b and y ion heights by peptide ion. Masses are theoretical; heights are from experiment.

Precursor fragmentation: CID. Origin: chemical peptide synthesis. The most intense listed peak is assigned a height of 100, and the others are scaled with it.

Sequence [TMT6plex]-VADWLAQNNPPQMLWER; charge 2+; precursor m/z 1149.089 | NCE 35
329.2386 : 2 = b1
400.2757 : 6 = b2
490.2408 : 7 = y3
515.3027 : 70 = b3
603.3250 : 8 = y4
642.8113 : 1 = y10++
701.3820 : 23 = b4
734.3654 : 5 = y5
814.4661 : 32 = b5
862.4240 : 2 = y6
885.5032 : 25 = b6
959.4767 : 19 = y7
1013.5618 : 19 = b7
1056.5295 : 100 = y8
1127.6046 : 18 = b8
1170.5724 : 16 = y9
1241.6476 : 57 = b9
1284.6154 : 22 = y10
1338.7003 : 5 = b10
1412.6740 : 19 = y11
1435.7532 : 3 = b11
1483.7111 : 31 = y12
1563.8118 : 3 = b12
1596.7952 : 12 = y13
1694.8522 : 3 = b13
1782.8744 : 39 = y14
1807.9363 : 7 = b14
1897.9014 : 4 = y15
1968.9385 : 7 = y16

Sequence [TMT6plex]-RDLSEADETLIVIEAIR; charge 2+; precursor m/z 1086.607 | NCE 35
359.2401 : 10 = y3
386.2713 : 5 = b1
488.2827 : 5 = y4
501.2982 : 10 = b2
601.3668 : 5 = y5
614.3823 : 10 = b3
636.3639 : 10 = y11++
671.8824 : 10 = y12++
680.3513 : 10 = b10++
700.4352 : 10 = y6
701.4144 : 15 = b4
736.8933 : 20 = b11++
779.9198 : 5 = y14++
786.4276 : 25 = b12++
813.5193 : 10 = y7
830.4570 : 25 = b5
836.4618 : 10 = y15++
842.9696 : 15 = b13++
893.9753 : 15 = y16++
901.4941 : 15 = b6
907.4909 : 20 = b14++
926.6033 : 15 = y8
943.0095 : 35 = b15++
999.5515 : 40 = b16++
1016.5210 : 100 = b7
1027.6510 : 55 = y9
1145.5636 : 10 = b8
1156.6936 : 100 = y10
1271.7206 : 15 = y11
1342.7577 : 30 = y12
1359.6953 : 10 = b10
1471.8003 : 20 = y13
1472.7794 : 15 = b11
1558.8323 : 5 = y14
1571.8478 : 15 = b12
1671.9164 : 25 = y15
1786.9432 : 20 = y16
1813.9745 : 25 = b14
1885.0116 : 5 = b15
1998.0957 : 25 = b16

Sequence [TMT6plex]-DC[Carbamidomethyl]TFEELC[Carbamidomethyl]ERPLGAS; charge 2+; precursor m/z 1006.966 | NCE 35
345.1971 : 30 = b1
444.2453 : 6 = y5
445.2134 : 2 = y8++
501.7555 : 1 = y9++
505.2278 : 7 = b2
566.2768 : 2 = y10++
600.3464 : 18 = y6
606.2755 : 13 = b3
630.7981 : 2 = y11++
704.3323 : 2 = y12++
729.3890 : 6 = y7
753.3439 : 15 = b4
754.8561 : 10 = y13++
785.3474 : 39 = b10++
833.8738 : 8 = b11++
834.8715 : 8 = y14++
882.3865 : 36 = b5
889.4196 : 24 = y8
890.4158 : 27 = b12++
918.9265 : 16 = b13++
954.4451 : 100 = b14++
1011.4291 : 16 = b6
1124.5132 : 23 = b7
1131.5463 : 19 = y10
1260.5889 : 13 = y11
1284.5438 : 9 = b8
1407.6573 : 12 = y12
1413.5864 : 18 = b9
1508.7050 : 6 = y13
1569.6875 : 3 = b10
1668.7356 : 13 = y14

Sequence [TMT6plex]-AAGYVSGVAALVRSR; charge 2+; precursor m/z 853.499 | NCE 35
301.2073 : 27 = b1
372.2444 : 27 = b2
429.2659 : 27 = b3
592.3292 : 67 = b4
691.3976 : 53 = b5
701.4417 : 20 = y6
703.3992 : 13 = y14++
722.9273 : 60 = b13++
766.4434 : 67 = b14++
772.4788 : 27 = y7
778.4297 : 27 = b6
835.4511 : 100 = b7
928.5687 : 13 = y9
934.5195 : 40 = b8
1005.5566 : 33 = b9
1015.6007 : 27 = y10
1076.5938 : 33 = b10
1114.6691 : 20 = y11
1189.6779 : 33 = b11
1288.7462 : 20 = b12
1334.7539 : 13 = y13
1405.7910 : 13 = y14
1444.8474 : 13 = b13
1531.8794 : 27 = b14

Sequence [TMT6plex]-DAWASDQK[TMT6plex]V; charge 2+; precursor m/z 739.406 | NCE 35
345.1971 : 28 = b1
416.2343 : 21 = b2
475.3441 : 8 = y2
602.3136 : 32 = b3
603.4027 : 92 = y3
673.3507 : 23 = b4
680.8667 : 51 = b8++
718.4297 : 7 = y4
760.3827 : 7 = b5
805.4617 : 23 = y5
875.4097 : 100 = b6
876.4988 : 68 = y6
1003.4683 : 6 = b7
1062.5781 : 19 = y7
1133.6152 : 25 = y8

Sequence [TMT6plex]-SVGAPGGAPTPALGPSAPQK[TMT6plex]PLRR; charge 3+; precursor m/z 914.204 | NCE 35
317.2022 : 4 = b1
416.2707 : 7 = b2
449.8110 : 2 = y5++
473.2921 : 9 = b3
544.3292 : 24 = b4
562.3667 : 4 = y7++
597.8853 : 4 = y8++
698.4034 : 2 = b6
718.4384 : 7 = y11++
755.4249 : 5 = b7
774.9804 : 4 = y12++
810.4990 : 1 = y13++
826.4620 : 17 = b8
859.0253 : 5 = y14++
898.6148 : 2 = y5
958.0756 : 12 = y16++
993.5941 : 1 = y17++
1022.1049 : 1 = y18++
1024.5625 : 8 = b10
1026.6733 : 1 = y6
1050.6156 : 5 = y19++
1099.1420 : 100 = y20++
1100.6282 : 7 = b20++
1134.6605 : 12 = y21++
1163.1713 : 31 = y22++
1192.6523 : 3 = b12
1212.7054 : 18 = y23++
1283.7471 : 17 = b23++
1305.7365 : 4 = b13
1362.7579 : 4 = b14
1617.8798 : 2 = b17

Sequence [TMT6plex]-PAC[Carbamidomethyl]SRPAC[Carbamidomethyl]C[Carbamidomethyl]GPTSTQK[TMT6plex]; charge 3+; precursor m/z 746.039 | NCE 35
303.1946 : 2 = y3++
327.2230 : 2 = b1
346.7107 : 2 = y4++
376.2757 : 58 = y1
397.2345 : 4 = y5++
398.2601 : 25 = b2
401.2156 : 25 = b5++
445.7609 : 13 = y6++
474.2716 : 11 = y7++
485.2605 : 5 = b7++
504.3343 : 38 = y2
554.2869 : 9 = y8++
558.2907 : 22 = b3
565.2758 : 11 = b8++
605.3820 : 58 = y3
634.3022 : 15 = y9++
645.3228 : 49 = b4
669.8208 : 9 = y10++
673.8019 : 58 = b10++
692.4140 : 100 = y4
718.3472 : 56 = y11++
722.3282 : 29 = b11++
772.8521 : 18 = b12++
793.4617 : 24 = y5
796.3978 : 9 = y12++
801.4239 : 27 = b5
816.3681 : 25 = b13++
839.9138 : 24 = y13++
866.8920 : 33 = b14++
890.5145 : 47 = y6
898.4766 : 4 = b6
919.9291 : 76 = y14++
930.9213 : 80 = b15++
947.5359 : 64 = y7
955.4476 : 49 = y15++
969.5137 : 11 = b7
1107.5665 : 20 = y8
1129.5444 : 4 = b8
1267.5972 : 11 = y9
1289.5751 : 5 = b9
1346.5966 : 5 = b10
1435.6871 : 24 = y11
1544.6969 : 4 = b12
1631.7290 : 2 = b13

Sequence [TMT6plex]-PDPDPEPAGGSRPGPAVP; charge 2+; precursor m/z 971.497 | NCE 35
442.2499 : 64 = b2
654.3297 : 95 = b4
703.3491 : 3 = b12++
751.8755 : 4 = b13++
780.4363 : 2 = y8
808.3892 : 1 = y17++
828.9126 : 1 = b15++
837.4577 : 3 = y9
864.4312 : 6 = b16++
880.4250 : 8 = b6
894.4792 : 4 = y10
913.9653 : 30 = b17++
1048.5149 : 1 = b8
1062.5691 : 15 = y12
1191.6117 : 2 = y13
1288.6644 : 100 = y14
1403.6914 : 1 = y15
1405.6909 : 2 = b12
1500.7441 : 31 = y16
1502.7437 : 13 = b13

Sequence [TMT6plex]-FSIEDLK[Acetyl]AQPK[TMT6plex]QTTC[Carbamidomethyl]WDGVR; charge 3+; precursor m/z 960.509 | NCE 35
331.2088 : 49 = y3
377.2386 : 11 = b1
446.2358 : 4 = y4
447.2003 : 2 = y7++
464.2707 : 11 = b2
552.8105 : 3 = b7++
561.7535 : 2 = y9++
577.3547 : 10 = b3
588.3291 : 4 = b8++
632.3151 : 4 = y5
652.3584 : 2 = b9++
700.8848 : 3 = b10++
706.3973 : 22 = b4
740.3824 : 5 = y10++
788.9088 : 89 = y11++
792.3458 : 9 = y6
821.4243 : 100 = b5
852.9381 : 7 = y12++
879.5137 : 22 = b11++
888.4567 : 32 = y13++
893.3934 : 10 = y7
934.5083 : 33 = b6
943.5430 : 17 = b12++
973.5094 : 10 = y14++
994.0668 : 3 = b13++
994.4411 : 14 = y8
1030.0514 : 95 = y15++
1044.5907 : 8 = b14++
1087.5649 : 17 = y16++
1104.6139 : 30 = b7
1122.4996 : 10 = y9
1124.6061 : 10 = b15++
1152.0862 : 4 = y17++
1175.6510 : 26 = b8
1208.6283 : 8 = y18++
1217.6456 : 2 = b16++
1252.1443 : 5 = y19++
1303.7096 : 36 = b9
1353.2041 : 8 = b19++
1479.7576 : 2 = y10
1576.8103 : 20 = y11
1704.8689 : 2 = y12
1775.9060 : 2 = y13
1886.0787 : 1 = b12